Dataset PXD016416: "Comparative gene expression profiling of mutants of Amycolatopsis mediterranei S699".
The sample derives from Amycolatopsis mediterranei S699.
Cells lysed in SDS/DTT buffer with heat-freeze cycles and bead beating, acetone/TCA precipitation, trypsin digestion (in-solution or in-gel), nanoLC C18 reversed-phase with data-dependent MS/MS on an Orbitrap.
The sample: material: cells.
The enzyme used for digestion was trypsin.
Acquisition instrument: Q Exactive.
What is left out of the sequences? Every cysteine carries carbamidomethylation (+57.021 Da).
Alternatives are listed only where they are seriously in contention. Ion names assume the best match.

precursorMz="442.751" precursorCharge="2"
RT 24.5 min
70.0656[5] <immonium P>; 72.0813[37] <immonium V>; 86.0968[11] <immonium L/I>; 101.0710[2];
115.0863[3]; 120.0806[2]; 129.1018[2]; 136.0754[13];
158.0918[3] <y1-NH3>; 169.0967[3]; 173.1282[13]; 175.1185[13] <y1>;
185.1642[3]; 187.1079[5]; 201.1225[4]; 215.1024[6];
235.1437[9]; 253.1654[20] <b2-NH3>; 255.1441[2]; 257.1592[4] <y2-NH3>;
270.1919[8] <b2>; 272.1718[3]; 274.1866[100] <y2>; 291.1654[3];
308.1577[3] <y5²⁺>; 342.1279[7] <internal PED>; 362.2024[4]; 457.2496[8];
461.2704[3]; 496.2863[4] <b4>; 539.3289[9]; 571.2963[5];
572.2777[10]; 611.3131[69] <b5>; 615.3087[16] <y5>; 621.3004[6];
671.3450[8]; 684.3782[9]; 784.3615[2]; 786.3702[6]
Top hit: LRPEDVR
ID confidence: fairly high
Other candidates: nothing close
Modified residues: none
Intensity explained: 68%
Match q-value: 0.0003
Protein match: N-ethylammeline chlorohydrolase (RAM_47565, A0A9R0P7W5)
Location: 96-102
Protein's organism: Amycolatopsis mediterranei
Measured neutral mass: 883.487 Da
Order taken from the database: L1-R2, P3-E4
Further peaks fit a co-eluting peptide: VDVDANPR, 2+, precursor 443.22. Ions: b2 215.1024, y2 272.1718, y4 457.2496, y5 572.2777, y6 671.3450, y7 786.3702